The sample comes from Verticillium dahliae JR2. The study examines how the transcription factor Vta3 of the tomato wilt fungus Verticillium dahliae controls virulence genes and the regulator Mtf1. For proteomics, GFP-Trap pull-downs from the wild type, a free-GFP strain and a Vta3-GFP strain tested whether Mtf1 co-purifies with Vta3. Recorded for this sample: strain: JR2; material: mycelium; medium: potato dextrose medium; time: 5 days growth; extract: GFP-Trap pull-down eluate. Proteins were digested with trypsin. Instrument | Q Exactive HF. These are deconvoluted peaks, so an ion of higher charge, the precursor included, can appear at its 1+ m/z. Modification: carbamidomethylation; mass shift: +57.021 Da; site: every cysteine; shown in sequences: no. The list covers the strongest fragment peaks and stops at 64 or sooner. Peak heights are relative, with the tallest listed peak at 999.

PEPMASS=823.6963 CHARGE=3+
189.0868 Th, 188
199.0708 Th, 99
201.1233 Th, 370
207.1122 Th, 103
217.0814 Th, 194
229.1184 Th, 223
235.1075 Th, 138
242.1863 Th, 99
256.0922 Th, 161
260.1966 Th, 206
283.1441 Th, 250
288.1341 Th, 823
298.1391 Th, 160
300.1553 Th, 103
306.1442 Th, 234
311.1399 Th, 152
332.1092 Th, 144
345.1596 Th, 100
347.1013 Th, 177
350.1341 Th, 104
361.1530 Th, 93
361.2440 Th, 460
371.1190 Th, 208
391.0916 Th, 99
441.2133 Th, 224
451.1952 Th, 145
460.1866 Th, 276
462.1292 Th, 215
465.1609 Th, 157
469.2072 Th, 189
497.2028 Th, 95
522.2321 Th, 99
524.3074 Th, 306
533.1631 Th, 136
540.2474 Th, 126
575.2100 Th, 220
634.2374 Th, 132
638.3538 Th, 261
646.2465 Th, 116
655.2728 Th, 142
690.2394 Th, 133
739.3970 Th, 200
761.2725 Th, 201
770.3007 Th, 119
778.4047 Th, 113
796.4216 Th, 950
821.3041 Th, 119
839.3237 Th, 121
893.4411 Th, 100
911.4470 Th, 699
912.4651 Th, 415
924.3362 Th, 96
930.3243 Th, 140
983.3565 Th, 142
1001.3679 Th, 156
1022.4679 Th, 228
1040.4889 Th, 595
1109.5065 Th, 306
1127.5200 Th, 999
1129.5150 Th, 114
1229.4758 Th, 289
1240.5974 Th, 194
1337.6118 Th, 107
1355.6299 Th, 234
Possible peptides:
#1 ASFYADDCALDLSEDGTNYTIK, firm
Mods: only the fixed ones | Calculated mass: 2468.0690 Da | Explained intensity: 82% | Bond coverage: 18 of 21 | Observed mass: 2468.067 Da
Fragment ions: 260.1966 is y2; 361.2440 is y3; 524.3074 is y4; 638.3538 is y5; 739.3970 is y6; 796.4216 is y7; 911.4470 is y8; 1040.4889 is y9; 1127.5200 is y10; 1240.5974 is y11; 1355.6299 is y12; 306.1442 is b3; 469.2072 is b4; 540.2474 is b5; 655.2728 is b6; 770.3007 is b7; 930.3243 is b8; 1001.3679 is b9; 1229.4758 is b11; 242.1863 is y2-H2O; 778.4047 is y7-H2O; 893.4411 is y8-H2O; 1109.5065 is y10-H2O; 1337.6118 is y12-H2O; 288.1341 is b3-H2O; 451.1952 is b4-H2O; 522.2321 is b5-H2O; 983.3565 is b9-H2O; 441.2133 is a4; 189.0868 is int(SE-CO); 199.0708 is int(SE-H2O); 201.1233 is int(LS); 207.1122 is int(SF-CO); 217.0814 is int(SE); 229.1184 is int(LD); 235.1075 is int(SF); 283.1441 is int(FY-CO); 300.1553 is int(ALD); 311.1399 is int(FY); 332.1092 is int(SED); 345.1596 is int(CAL); 347.1013 is int(DCA); 350.1341 is int(YAD); 391.0916 is int(DDC); 460.1866 is int(DCAL); 462.1292 is int(ADDC); 465.1609 is int(YADD); 497.2028 is int(FYAD)